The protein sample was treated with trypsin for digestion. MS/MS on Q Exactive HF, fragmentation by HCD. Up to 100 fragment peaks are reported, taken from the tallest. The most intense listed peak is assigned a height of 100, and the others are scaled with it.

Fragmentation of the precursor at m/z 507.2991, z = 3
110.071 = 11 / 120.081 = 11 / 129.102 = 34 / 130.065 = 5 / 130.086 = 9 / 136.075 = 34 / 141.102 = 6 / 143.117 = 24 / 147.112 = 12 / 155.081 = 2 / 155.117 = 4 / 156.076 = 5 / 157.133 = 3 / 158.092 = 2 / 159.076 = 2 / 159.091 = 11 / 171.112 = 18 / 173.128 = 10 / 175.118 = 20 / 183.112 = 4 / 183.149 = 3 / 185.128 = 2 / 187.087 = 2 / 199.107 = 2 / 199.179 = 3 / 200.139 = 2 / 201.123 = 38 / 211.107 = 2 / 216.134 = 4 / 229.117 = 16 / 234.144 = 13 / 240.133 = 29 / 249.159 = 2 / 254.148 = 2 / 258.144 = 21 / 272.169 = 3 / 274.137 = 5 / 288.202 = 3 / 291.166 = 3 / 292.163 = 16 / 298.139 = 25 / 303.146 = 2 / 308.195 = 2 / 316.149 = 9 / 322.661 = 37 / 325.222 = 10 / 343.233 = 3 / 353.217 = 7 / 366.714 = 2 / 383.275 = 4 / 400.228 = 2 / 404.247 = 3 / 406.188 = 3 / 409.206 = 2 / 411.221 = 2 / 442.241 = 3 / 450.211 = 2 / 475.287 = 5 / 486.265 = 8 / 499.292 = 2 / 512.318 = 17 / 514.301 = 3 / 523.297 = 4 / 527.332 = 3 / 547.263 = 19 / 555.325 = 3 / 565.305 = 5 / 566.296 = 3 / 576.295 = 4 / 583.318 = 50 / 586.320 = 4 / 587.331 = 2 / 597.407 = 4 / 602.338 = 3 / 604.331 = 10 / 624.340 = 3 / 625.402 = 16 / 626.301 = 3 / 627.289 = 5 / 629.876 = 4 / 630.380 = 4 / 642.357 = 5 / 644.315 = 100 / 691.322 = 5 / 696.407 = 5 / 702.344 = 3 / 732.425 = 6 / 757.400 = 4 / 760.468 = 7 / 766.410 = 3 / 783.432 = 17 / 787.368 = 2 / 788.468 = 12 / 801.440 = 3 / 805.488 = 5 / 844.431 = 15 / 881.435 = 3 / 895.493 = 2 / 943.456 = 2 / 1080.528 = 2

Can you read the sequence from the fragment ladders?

Taking the precursor at m/z 507.2991 with its charge of 3+, we get a neutral mass of 1518.875 Da.

Reading the y ions from the C-terminus, with water plus a proton (19.018) as the start:
y1 147.112: +128.094 = K
y2 234.144: +87.032 = S
y4 404.247: +170.103 = perhaps A + V, or G + L/I (order unknown)
y5 475.287: +71.040 = A
y6 604.331: +129.044 = E
y7 732.425: +128.094 = K
y8 895.493: +163.068 = Y
End of the y ladder to MH+: 624.39 = an open gap

We read the b series from the N-terminus, starting from a proton (1.007):
b ion 383.275: +382.268 = an open gap
b ion 512.318: +129.043 = E
b ion 625.402: +113.084 = L/I
b ion 788.468: +163.066 = Y

That gives <382.268>ELYKEA<170.103>SK; these steps do not settle the rest. L = Leu or Ile.

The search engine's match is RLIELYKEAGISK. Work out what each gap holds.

382.268 = RLI (calculated 382.269)
170.103 = GI (calculated 170.106)
Calculated mass 1518.877 Da; observed 1518.875 Da.

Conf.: confident, 99%
Labelled peaks: 129.10 y1-H2O, 130.09 y1-NH3, 136.08 Y immonium, 147.11 y1, 216.13 y2-H2O, 234.14 y2, 366.71 y7 2+, 383.28 b3, 404.25 y4, 475.29 y5, 512.32 b4, 514.30 b8-H2O 2+, 523.30 b8 2+, 586.32 y6-H2O, 587.33 b10 2+, 597.41 a5, 604.33 y6, 625.40 b5, 732.43 y7, 760.47 a6, 788.47 b6, 895.49 y8
Looks chimeric with: GLSLPPACTR, 2+, precursor 507.77. Ions: 171.11 b2, 175.12 y1, 258.14 b3, 450.21 y4, 547.26 y5, 644.32 y6, 757.40 y7, 844.43 y8